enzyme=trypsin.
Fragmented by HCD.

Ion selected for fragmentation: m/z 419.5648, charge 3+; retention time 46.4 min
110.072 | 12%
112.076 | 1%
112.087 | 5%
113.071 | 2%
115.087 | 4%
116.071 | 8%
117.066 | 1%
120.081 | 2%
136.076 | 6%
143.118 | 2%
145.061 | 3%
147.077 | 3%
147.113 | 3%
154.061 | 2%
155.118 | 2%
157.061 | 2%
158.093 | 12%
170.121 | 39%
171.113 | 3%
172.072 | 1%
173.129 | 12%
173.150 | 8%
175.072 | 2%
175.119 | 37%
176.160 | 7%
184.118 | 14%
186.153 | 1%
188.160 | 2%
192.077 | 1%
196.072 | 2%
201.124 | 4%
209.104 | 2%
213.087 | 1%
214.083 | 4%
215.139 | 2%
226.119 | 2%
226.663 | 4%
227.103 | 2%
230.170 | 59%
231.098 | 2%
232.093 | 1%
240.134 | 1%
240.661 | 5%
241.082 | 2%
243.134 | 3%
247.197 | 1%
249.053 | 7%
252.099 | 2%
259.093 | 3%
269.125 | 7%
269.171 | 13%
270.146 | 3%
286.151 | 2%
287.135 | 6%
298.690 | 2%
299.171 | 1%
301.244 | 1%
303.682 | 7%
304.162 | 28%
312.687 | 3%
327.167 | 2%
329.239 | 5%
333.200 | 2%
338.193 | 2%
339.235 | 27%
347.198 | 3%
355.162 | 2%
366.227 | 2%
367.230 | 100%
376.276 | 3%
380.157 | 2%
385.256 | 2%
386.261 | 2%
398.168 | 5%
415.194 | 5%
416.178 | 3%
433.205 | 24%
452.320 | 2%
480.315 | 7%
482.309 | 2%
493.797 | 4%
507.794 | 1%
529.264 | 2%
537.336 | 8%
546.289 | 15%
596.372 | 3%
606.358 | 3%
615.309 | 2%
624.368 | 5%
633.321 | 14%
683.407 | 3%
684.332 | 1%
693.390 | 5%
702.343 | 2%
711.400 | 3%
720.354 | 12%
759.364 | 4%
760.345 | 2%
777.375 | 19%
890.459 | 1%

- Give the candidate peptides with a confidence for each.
  - (+229.16)-HLGSSLEER: 99%

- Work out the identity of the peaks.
  y1 175.119
y2 304.162
y3 433.205
y4 546.289
y5 633.321
y6 720.354
y7 777.375
y8 890.459
b1 367.230
b1 2+ 184.118
b2 480.315
b2 2+ 240.661
b3 537.336
b3 2+ 269.171
b4 624.368
b4 2+ 312.687
b5 711.400
y1-NH3 158.093
y2-H2O 286.151
y2-NH3 287.135
y3-H2O 415.194
y3-NH3 416.178
y4-NH3 529.264
y5-H2O 615.309
y6-H2O 702.343
y7-H2O 759.364
y7-NH3 760.345
b4-H2O 606.358
b4-H2O 2+ 303.682
b5-H2O 693.390
b5-H2O 2+ 347.198
a1 339.235
a2 452.320
a4 596.372
a5 683.407
internal-GS-CO 117.066
internal-LG-CO 143.118
internal-GS 145.061
internal-SS-CO 147.077
internal-SS-H2O 157.061
internal-LG 171.113
internal-SL-CO 173.129
internal-SS 175.072
internal-SL 201.124
internal-GSS-H2O 214.083
internal-LE-CO 215.139
internal-EE-CO 231.098
internal-GSS 232.093
internal-EE-H2O 241.082
internal-LE 243.134
internal-EE 259.093
H immonium 110.072
R-NH3 immonium 112.087
cleaved tag 230.170

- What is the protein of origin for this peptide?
  GH15472p (Slc25A46a, Q9VXK8), residues 45 to 53.